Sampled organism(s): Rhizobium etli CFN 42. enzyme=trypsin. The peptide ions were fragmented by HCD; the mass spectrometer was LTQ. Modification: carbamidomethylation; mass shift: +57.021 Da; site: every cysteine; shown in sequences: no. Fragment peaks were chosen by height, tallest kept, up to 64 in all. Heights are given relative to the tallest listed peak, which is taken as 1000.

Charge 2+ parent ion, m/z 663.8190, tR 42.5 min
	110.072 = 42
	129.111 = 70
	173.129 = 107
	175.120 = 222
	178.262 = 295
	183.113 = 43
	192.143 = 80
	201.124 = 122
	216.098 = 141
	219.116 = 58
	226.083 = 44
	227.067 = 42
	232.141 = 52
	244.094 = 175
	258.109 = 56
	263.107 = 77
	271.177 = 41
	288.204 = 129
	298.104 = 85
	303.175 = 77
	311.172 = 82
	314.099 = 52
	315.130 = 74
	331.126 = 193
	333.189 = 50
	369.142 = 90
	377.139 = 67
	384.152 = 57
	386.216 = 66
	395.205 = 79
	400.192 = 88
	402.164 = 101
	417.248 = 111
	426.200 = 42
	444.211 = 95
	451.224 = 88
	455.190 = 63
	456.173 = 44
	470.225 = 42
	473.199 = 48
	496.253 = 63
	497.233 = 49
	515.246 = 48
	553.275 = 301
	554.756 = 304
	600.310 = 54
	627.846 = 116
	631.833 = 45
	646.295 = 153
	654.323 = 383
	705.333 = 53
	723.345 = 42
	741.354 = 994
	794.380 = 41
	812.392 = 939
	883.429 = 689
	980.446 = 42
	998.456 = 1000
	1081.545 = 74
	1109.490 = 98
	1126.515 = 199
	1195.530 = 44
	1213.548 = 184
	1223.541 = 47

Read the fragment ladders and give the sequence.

The precursor sits at m/z 663.8190 with charge 2+, so the neutral mass is 1325.623 Da.

Beginning at water plus a proton (19.018), read the y ions from the C-terminus:
y1 175.120: +156.102 = R
y3 395.205: +220.085 = a mass that would fit G + Y
y4 496.253: +101.048 = T
y5 553.275: +57.022 = G
y6 654.323: +101.048 = T
y7 741.354: +87.031 = S
y8 812.392: +71.038 = A
y9 883.429: +71.037 = A
y10 998.456: +115.027 = D
y11 1126.515: +128.059 = Q
y12 1213.548: +87.033 = S
From the last y ion up to MH+: 113.08 = L/I

The b-ion series, read from the N-terminus, with a start of 1.007 (one proton):
b2 201.124: +200.117 = a mass that would fit L/I + S, or T + V
b4 444.211: +243.087 = a mass that would fit D + Q, or E + N, or G + W
b5 515.246: +71.035 = A

These steps get as far as LSQDAASTGT[220.085]R, leaving the gaps open. Mass does not tell L from I, so L stands for either.

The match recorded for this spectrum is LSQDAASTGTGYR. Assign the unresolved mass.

- GY: calculated 220.085, observed 220.085
Calculated mass 1325.621 Da; observed 1325.623 Da.

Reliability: very strong, 99%
Ion assignments: [(173.129, "a2"), (175.120, "y1"), (183.113, "b2-H2O"), (201.124, "b2"), (216.098, "internal SQ"), (244.094, "internal QD"), (258.109, "internal DAA"), (311.172, "b3-H2O"), (315.130, "internal QDA"), (331.126, "internal SQD"), (395.205, "y3"), (402.164, "internal SQDA"), (426.200, "b4-H2O"), (444.211, "b4"), (496.253, "y4"), (497.233, "b5-H2O"), (515.246, "b5"), (553.275, "y5"), (554.756, "y11-H2O++"), (654.323, "y6"), (723.345, "y7-H2O"), (741.354, "y7"), (794.380, "y8-H2O"), (812.392, "y8"), (883.429, "y9"), (980.446, "y10-H2O"), (998.456, "y10"), (1109.490, "y11-NH3"), (1126.515, "y11"), (1195.530, "y12-H2O"), (1213.548, "y12")]